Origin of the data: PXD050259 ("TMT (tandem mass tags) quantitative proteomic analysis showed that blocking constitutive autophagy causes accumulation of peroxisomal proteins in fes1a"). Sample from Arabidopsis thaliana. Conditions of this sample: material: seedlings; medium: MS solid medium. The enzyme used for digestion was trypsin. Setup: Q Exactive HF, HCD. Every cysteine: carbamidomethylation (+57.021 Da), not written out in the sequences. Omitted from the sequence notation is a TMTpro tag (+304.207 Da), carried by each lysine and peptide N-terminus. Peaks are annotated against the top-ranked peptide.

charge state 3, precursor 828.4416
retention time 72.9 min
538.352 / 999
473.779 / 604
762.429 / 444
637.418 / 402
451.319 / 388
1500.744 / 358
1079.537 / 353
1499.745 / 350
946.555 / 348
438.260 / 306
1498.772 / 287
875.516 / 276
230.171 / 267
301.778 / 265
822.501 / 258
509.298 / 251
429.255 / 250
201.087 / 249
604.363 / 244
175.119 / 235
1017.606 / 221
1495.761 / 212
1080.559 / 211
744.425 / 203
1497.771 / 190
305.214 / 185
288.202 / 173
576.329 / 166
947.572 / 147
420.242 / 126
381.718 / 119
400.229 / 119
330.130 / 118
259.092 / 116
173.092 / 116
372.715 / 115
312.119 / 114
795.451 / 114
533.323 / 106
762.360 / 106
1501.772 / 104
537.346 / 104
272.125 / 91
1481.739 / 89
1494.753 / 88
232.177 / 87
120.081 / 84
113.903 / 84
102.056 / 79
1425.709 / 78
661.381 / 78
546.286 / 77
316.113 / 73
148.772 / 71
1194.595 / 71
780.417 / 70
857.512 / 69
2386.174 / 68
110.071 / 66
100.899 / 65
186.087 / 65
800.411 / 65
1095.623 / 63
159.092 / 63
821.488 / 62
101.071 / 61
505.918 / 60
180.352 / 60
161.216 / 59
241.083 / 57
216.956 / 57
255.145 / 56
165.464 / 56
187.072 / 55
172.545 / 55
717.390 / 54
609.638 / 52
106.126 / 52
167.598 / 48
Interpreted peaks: 451.319 y(1) | 538.352 y(2) | 637.418 y(3) | 822.501 y(5) | 420.242 b(1) | 533.323 b(2) | 604.363 b(3) | 661.381 b(4) | 762.429 b(5) | 875.516 b(6) | 946.555 b(7) | 744.425 b(5)-H2O | 857.512 b(6)-H2O | 272.125 int AAE | 312.119 int AEE-H2O | 316.113 int AED | 330.130 int AEE | 101.071 Imm-Q | 102.056 Imm-E | 305.214 intact tag
Suggested sequence: DIAGTLAAEEAEDAGQVSK
Probability: 0.99
Modified residues: only the fixed ones
Molecular formula: C93[13C]14H177N23[15N]4O39
Mass error: -0.7 ppm